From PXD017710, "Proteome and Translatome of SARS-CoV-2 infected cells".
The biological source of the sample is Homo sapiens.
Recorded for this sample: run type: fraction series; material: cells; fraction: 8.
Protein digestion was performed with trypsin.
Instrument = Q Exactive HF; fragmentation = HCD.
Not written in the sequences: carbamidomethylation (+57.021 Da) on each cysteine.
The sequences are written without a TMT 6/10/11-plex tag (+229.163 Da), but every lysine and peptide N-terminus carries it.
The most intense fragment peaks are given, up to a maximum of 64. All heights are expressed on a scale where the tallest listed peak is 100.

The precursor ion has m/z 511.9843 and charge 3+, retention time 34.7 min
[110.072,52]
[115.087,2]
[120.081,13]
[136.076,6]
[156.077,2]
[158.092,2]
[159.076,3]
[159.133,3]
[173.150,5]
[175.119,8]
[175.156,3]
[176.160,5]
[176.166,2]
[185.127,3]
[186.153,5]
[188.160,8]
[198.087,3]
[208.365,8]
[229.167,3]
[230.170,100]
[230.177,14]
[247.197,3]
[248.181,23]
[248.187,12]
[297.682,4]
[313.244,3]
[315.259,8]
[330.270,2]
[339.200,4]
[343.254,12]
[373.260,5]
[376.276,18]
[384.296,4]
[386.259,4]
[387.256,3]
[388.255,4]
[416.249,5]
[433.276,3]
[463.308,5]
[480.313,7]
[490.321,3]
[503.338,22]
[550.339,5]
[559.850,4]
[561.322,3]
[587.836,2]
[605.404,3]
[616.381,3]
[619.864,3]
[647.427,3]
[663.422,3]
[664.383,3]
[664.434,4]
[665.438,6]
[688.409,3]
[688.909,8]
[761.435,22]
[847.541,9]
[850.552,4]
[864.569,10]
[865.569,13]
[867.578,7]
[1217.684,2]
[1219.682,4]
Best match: WKPNSSK (90%)
Precursor mass error: +1.8 ppm | Bonds covered: 6 of 6 | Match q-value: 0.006 | Source protein: Cell division cycle-associated protein 3 (CDCA3, Q99618) | Residues: 188-194 | Order not shown by the fragments: none
Ions assigned: 376.28 [y1], 463.31 [y2], 550.34 [y3], 664.38 [y4], 761.44 [y5], 559.85 [y6++], 416.25 [b1], 387.26 [b2++], 388.26 [a1], 230.17 [intact tag]